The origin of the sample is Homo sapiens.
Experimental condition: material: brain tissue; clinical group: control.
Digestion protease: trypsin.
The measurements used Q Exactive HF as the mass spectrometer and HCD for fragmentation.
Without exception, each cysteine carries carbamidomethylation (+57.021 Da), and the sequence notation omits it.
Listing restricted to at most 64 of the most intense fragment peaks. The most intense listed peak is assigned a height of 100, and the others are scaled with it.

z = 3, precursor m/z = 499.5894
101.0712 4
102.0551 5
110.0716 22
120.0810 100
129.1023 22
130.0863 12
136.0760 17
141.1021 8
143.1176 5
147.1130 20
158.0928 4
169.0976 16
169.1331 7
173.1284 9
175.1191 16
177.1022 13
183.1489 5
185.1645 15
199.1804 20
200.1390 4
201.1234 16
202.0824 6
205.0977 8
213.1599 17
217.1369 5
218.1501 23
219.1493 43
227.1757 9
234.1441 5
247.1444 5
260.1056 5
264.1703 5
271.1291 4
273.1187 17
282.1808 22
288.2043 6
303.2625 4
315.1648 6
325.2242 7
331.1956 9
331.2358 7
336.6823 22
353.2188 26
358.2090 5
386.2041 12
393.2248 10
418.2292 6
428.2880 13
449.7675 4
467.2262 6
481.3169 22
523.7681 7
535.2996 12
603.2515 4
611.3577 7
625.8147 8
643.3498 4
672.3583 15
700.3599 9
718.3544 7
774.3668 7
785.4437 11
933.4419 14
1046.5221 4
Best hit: FVGFISQHYSPSK
ID confidence: very strong, 99%
Elemental formula: C71H101N17O19 | Precursor error: +0.3 ppm | Matched intensity: 40% | Backbone bonds with an ion: 8 of 12 | Source protein: Raftlin-2 (RFTN2, Q52LD8) | Protein positions: 157-169 | Taxon: Homo sapiens | Observed mass: 1495.746 Da | Order not shown by the fragments: F1-V2, G3-F4, S6-Q7, H8-Y9
Assignments:
101.0712 4 immonium Q
102.0551 5 n/a
110.0716 22 immonium H
120.0810 100 immonium F
129.1023 22 y1-H2O
130.0863 12 y1-NH3
136.0760 17 immonium Y
141.1021 8 n/a
143.1176 5 n/a
147.1130 20 y1
158.0928 4 n/a
169.0976 16 n/a
169.1331 7 n/a
173.1284 9 n/a
175.1191 16 n/a
177.1022 13 n/a
183.1489 5 n/a
185.1645 15 n/a
199.1804 20 n/a
200.1390 4 n/a
201.1234 16 n/a
202.0824 6 n/a
205.0977 8 n/a
213.1599 17 n/a
217.1369 5 n/a
218.1501 23 n/a
219.1493 43 a2
227.1757 9 n/a
234.1441 5 y2
247.1444 5 b2
260.1056 5 n/a
264.1703 5 n/a
271.1291 4 n/a
273.1187 17 n/a
282.1808 22 n/a
288.2043 6 n/a
303.2625 4 n/a
315.1648 6 n/a
325.2242 7 n/a
331.1956 9 y3
331.2358 7 n/a
336.6823 22 n/a
353.2188 26 n/a
358.2090 5 n/a
386.2041 12 n/a
393.2248 10 n/a
418.2292 6 y4
428.2880 13 n/a
449.7675 4 n/a
467.2262 6 y8²⁺
481.3169 22 n/a
523.7681 7 y9²⁺
535.2996 12 n/a
603.2515 4 n/a
611.3577 7 n/a
625.8147 8 y11²⁺
643.3498 4 n/a
672.3583 15 n/a
700.3599 9 n/a
718.3544 7 y6
774.3668 7 n/a
785.4437 11 n/a
933.4419 14 y8
1046.5221 4 y9